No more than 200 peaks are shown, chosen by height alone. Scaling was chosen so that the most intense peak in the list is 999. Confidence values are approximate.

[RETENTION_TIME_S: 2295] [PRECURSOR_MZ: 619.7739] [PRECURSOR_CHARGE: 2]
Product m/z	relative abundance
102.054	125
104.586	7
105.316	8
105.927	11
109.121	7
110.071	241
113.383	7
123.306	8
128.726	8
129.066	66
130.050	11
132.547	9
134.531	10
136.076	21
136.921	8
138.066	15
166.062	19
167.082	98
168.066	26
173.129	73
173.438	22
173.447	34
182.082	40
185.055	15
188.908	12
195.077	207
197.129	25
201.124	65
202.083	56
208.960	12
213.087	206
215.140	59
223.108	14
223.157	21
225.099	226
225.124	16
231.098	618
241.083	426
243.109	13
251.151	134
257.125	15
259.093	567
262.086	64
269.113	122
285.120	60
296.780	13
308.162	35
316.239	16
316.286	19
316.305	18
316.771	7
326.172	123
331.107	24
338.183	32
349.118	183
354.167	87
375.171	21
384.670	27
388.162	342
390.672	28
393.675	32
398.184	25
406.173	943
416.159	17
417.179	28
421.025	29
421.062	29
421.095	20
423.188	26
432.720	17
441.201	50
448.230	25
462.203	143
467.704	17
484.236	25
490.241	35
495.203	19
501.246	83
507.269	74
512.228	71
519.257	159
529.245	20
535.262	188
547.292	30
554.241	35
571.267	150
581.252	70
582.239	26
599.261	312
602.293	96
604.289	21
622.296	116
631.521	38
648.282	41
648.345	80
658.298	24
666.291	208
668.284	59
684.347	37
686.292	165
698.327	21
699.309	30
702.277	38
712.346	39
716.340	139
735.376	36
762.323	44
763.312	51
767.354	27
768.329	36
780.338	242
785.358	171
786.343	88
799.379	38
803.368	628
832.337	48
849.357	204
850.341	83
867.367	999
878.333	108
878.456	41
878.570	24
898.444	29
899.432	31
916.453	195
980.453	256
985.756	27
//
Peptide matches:
1. EEISNM(ox)IHSY (confident)
Formula: C52H79N13O20S | Monoisotopic mass: 1237.5285 Da | Precursor mass error: +3.8 ppm | Explained intensity: 68% | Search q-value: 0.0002 | Protein: Kinesin-like protein KIF21A (KIF21A, Q7Z4S6) | Species: Homo sapiens | Precursor neutral mass: 1237.533 Da
Peaks accounted for: 182.082 = y1+ | 269.113 = y2+ | 406.173 = y3+ | 519.257 = y4+ | 666.291 = y5+ | 780.338 = y6+ | 390.672 = y6++ | 867.367 = y7+ | 980.453 = y8+ | 259.093 = b2+ | 388.162 = y3-H2O+ | 501.246 = y4-H2O+ | 602.293 = y5-CH4SO+ | 648.282 = y5-H2O+ | 716.340 = y6-CH4SO+ | 762.323 = y6-H2O+ | 763.312 = y6-NH3+ | 803.368 = y7-CH4SO+ | 849.357 = y7-H2O+ | 850.341 = y7-NH3+ | 916.453 = y8-CH4SO+ | 241.083 = b2-H2O+ | 354.167 = b3-H2O+ | 441.201 = b4-H2O+ | 702.277 = b6-H2O+ | 102.054 = a1+ | 231.098 = a2+ | 173.129 = internal-IS-CO | 201.124 = internal-IS | 202.083 = internal-SN | 223.157 = internal-IH-CO | 225.099 = internal-HS | 251.151 = internal-IH | 262.086 = internal-NM(ox) | 331.107 = internal-SNM(ox)-H2O | 338.183 = internal-IHS | 349.118 = internal-SNM(ox) | 375.171 = internal-NM(ox)I | 398.184 = internal-M(ox)IH | 462.203 = internal-ISNM(ox) | 512.228 = internal-NM(ox)IH | 110.071 = immonium H | 136.076 = immonium Y

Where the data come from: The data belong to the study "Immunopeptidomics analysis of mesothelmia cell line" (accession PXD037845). The sample derives from Homo sapiens. Protease: none. Spectra from Orbitrap Fusion.